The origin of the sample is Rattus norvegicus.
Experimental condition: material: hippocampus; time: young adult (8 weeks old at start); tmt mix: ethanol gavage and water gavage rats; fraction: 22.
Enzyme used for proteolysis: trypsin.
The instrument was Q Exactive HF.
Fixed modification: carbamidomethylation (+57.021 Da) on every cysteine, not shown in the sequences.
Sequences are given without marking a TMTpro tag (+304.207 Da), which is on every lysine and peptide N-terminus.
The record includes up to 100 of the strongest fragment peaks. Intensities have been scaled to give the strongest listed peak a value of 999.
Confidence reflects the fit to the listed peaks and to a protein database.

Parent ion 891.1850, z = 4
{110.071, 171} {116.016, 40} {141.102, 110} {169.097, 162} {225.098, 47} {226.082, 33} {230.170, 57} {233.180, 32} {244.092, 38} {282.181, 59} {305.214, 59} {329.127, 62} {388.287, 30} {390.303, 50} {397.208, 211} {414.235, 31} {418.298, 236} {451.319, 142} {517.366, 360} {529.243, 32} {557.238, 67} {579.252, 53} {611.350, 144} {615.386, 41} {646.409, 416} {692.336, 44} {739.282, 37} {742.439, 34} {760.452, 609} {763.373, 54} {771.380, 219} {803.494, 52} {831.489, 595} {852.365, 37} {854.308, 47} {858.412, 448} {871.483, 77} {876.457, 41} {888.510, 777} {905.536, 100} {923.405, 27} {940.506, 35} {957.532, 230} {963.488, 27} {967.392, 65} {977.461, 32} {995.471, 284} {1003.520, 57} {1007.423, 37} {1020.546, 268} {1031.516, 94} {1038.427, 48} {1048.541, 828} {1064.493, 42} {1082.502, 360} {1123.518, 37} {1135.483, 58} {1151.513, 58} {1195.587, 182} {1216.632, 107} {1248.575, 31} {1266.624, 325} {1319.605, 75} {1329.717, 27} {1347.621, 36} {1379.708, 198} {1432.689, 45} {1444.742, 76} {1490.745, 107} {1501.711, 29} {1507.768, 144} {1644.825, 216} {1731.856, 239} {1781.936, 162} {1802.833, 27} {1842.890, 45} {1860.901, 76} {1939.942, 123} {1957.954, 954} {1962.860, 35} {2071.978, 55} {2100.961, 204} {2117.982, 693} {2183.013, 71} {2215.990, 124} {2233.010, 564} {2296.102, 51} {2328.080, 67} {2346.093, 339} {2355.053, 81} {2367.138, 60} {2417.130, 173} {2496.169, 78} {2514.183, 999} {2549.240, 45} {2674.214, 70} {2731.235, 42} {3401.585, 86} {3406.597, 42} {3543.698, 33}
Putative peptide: LVENAGCPALDCPESHQIALSHSCCK
ID confidence: 0.99
Competing matches: -
Formula: C136[13C]14H243N39[15N]4O48S4
Calculated mass: 3560.7130 Da
Precursor error: -0.6 ppm
Intensity explained: 87%
Observed mass: 3560.711 Da
Identified fragments: {"y1": 451.319, "y2": 611.350, "y3": 771.380, "y4": 858.412, "y5": 995.471, "y6": 1082.502, "y7": 1195.587, "y8": 1266.624, "y9": 1379.708, "y10": 1507.768, "y11": 1644.825, "y12": 1731.856, "y13": 1860.901, "y14": 1957.954, "y15": 2117.982, "y16": 2233.010, "y17": 2346.093, "y18": 2417.130, "y19": 2514.183, "y20": 2674.214, "y21": 2731.235, "b1": 418.298, "b2": 517.366, "b3": 646.409, "b4": 760.452, "b5": 831.489, "b6": 888.510, "b7": 1048.541, "b9": 1216.632, "b10": 1329.717, "b11": 1444.742, "b17": 2183.013, "b18": 2296.102, "b19": 2367.138, "y5-H2O": 977.461, "y6-H2O": 1064.493, "y10-NH3": 1490.745, "y13-H2O": 1842.890, "y14-H2O": 1939.942, "y15-NH3": 2100.961, "y16-NH3": 2215.990, "y17-H2O": 2328.080, "y19-H2O": 2496.169, "b4-H2O": 742.439, "b6-NH3": 871.483, "b7-NH3": 1031.516, "b21-H2O": 2549.240, "a1": 390.303, "a5": 803.494, "a7": 1020.546, "PA-CO internal": 141.102, "PA internal": 169.097, "SH internal": 225.098, "EN-H2O internal": 226.082, "EN internal": 244.092, "PAL internal": 282.181, "CPA internal": 329.127, "PALD internal": 397.208, "PALDC internal": 557.238, "PESHQ internal": 579.252, "PESHQI internal": 692.336, "H immonium": 110.071, "tag ion": 305.214}